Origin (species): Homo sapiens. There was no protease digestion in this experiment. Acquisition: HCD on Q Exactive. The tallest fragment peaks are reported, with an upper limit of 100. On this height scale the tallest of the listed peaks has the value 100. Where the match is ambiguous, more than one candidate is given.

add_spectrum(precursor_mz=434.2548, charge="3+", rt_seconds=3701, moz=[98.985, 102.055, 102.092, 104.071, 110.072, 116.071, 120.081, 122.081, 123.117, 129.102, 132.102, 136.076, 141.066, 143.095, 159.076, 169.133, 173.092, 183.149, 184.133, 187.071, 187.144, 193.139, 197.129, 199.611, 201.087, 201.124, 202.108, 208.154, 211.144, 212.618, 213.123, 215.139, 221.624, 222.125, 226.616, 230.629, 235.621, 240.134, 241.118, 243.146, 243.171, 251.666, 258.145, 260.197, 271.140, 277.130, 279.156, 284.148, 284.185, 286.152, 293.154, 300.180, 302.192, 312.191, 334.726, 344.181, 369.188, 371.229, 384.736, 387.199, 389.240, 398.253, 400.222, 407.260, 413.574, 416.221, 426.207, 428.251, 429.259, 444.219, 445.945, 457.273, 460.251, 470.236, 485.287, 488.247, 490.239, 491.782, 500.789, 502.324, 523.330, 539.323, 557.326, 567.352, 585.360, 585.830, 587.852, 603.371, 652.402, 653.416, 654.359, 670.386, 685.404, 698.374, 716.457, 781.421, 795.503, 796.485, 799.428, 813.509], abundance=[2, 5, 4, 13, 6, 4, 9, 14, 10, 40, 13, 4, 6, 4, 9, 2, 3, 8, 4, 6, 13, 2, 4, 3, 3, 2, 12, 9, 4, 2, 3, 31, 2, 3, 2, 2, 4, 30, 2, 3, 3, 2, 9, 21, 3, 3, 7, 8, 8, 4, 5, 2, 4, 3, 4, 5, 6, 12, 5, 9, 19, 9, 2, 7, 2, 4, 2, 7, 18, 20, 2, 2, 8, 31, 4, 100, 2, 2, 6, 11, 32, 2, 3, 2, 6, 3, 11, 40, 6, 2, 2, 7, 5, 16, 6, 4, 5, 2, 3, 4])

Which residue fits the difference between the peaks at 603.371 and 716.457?
The spacing of 113.086 matches leucine or isoleucine (L/I), whose residue mass is 113.084.

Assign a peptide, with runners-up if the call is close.
RETTPLTIEKL (99%)

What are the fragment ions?
- 102.055: E immonium
- 132.102: y(1)+
- 183.149: internal PL-CO
- 187.144: internal LT-CO
- 197.129: internal LT-H2O
- 211.144: internal PL
- 215.139: internal LT
- 235.621: b(4)-H2O++
- 240.134: internal EK-H2O
- 243.171: y(2)-NH3+
- 251.666: y(4)++
- 258.145: internal EK
- 260.197: y(2)+
- 284.148: b(5)-H2O++
- 286.152: b(2)+
- 293.154: b(5)++
- 302.192: y(5)++
- 312.191: internal TPL
- 344.181: internal TIE
- 369.188: b(3)-H2O+
- 371.229: y(3)-H2O+
- 387.199: b(3)+
- 389.240: y(3)+
- 398.253: y(7)-H2O++
- 400.222: b(7)++
- 407.260: y(7)++
- 428.251: precursor-H2O+++
- 460.251: a(4)+
- 470.236: b(4)-H2O+
- 488.247: b(4)+
- 502.324: y(4)+
- 585.360: y(5)-H2O+
- 603.371: y(5)+
- 716.457: y(6)+
- 781.421: b(7)-H2O+
- 795.503: y(7)-H2O+
- 796.485: y(7)-NH3+
- 799.428: b(7)+
- 813.509: y(7)+

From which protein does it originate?
G1/S-specific cyclin-D3 (CCND3, P30281), residues 114 to 124.

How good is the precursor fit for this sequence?
Since the calculated m/z is 434.2539, the error works out to +2.1 ppm.